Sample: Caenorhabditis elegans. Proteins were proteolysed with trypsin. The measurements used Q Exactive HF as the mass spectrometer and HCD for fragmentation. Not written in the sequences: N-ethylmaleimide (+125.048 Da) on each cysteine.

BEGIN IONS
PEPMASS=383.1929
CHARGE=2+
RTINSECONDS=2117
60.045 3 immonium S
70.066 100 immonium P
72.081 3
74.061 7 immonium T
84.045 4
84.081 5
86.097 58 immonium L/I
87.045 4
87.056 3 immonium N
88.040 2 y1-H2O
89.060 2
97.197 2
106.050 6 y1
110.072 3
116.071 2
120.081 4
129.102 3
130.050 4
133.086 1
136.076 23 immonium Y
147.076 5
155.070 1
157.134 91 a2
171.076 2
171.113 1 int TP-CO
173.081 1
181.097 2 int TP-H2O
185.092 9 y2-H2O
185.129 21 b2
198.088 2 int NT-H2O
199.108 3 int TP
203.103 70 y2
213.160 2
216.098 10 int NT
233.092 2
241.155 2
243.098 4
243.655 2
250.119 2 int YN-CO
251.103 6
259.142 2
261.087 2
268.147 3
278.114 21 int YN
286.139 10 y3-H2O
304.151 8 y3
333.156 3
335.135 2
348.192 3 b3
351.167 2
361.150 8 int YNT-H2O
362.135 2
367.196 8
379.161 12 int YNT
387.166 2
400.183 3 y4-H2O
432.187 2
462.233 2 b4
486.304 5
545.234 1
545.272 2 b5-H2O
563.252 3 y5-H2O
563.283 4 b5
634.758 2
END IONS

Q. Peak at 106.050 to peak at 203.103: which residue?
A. That is a gap of 97.053, so it matches proline (P) (residue mass 97.053).

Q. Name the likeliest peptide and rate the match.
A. AIYNTPS
Reliability: 95%
Lower-ranked matches: none found

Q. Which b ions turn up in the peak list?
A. b2, b3, b4 and b5.